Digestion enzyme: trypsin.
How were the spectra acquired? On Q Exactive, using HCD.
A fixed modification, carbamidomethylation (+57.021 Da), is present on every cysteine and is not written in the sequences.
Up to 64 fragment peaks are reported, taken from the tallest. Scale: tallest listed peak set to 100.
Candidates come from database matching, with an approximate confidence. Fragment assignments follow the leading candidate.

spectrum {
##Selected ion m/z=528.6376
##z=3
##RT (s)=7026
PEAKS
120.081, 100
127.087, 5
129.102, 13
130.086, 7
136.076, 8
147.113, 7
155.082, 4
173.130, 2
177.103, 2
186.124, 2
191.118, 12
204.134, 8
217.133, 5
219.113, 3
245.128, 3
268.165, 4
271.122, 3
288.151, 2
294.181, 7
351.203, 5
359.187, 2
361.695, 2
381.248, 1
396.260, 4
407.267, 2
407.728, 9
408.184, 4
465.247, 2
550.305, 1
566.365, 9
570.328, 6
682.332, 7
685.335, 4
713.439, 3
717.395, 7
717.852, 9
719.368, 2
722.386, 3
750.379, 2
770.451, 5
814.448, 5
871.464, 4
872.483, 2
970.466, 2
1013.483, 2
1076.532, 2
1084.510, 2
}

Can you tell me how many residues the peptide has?
The peptide has 14 residues.

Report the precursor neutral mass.
It is 1582.891 Da, since (m/z − 1.00728) × 3 gives that value.

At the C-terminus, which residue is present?
Lysine, written K.

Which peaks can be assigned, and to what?
F immonium (120.08), int PG-CO (127.09), y1-H2O (129.10), y1-NH3 (130.09), Y immonium (136.08), y1 (147.11), int PG (155.08), y3 2+ (204.13), int PF-CO (217.13), int PF (245.13), int PGI (268.17), y2 (294.18), int PGII (381.25), b4 (396.26), y3 (407.27), y6 2+ (407.73), b6 (566.37), y4 (570.33), b7 (713.44), y5 (717.40), b8 (770.45), y6 (814.45), y7 (871.46)

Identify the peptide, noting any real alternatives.
KPGIIGFGPFYIFK
Certainty: 0.99

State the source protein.
Neuroglian (NEMVEDRAFT_v1g240518, A7RT95), residues 504 to 517.